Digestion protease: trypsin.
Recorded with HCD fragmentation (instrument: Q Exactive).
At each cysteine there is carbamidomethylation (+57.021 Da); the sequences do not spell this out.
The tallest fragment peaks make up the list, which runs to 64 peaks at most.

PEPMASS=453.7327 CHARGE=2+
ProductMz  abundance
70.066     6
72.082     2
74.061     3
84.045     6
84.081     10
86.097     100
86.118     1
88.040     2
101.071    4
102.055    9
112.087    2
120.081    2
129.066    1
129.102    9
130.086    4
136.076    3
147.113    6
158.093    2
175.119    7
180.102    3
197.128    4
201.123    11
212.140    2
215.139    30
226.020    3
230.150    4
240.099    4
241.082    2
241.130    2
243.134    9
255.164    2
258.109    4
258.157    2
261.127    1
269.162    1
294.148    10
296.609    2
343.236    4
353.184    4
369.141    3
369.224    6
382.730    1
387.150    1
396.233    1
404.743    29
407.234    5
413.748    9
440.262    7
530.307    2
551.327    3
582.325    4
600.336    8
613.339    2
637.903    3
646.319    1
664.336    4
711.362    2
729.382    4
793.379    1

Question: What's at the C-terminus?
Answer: K, that is, lysine.

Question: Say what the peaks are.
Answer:
147.113,y1+ +K
294.148,y2+ +M[+15.9949]
407.234,y3+ +L
664.336,y5+ +EQ
793.379,y6+ +E
243.134,b2+ +LE
129.102,y1-H2O+
130.086,y1-NH3+
230.150,y2-CH4SO+
343.236,y3-CH4SO+
600.336,y5-CH4SO+
646.319,y5-H2O+
729.382,y6-CH4SO+
215.139,a2+
240.099,int. EQ-H2O
258.109,int. EQ
261.127,int. LM[+15.9949]
369.141,int. EEQ-H2O
387.150,int. EEQ
84.045,Imm-E-H2O
84.081,Imm-K-NH3
86.097,Imm-L/I
101.071,Imm-Q
102.055,Imm-E

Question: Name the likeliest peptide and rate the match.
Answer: LEEQLM[+15.9949]K
How sure: 99%
Close rivals: none close

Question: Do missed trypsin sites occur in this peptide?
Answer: No site was missed.

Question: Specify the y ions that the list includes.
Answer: y1, y2, y3, y5 and y6.

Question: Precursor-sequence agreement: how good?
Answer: Using the theoretical m/z of 453.7337, one obtains an error of -2.2 ppm.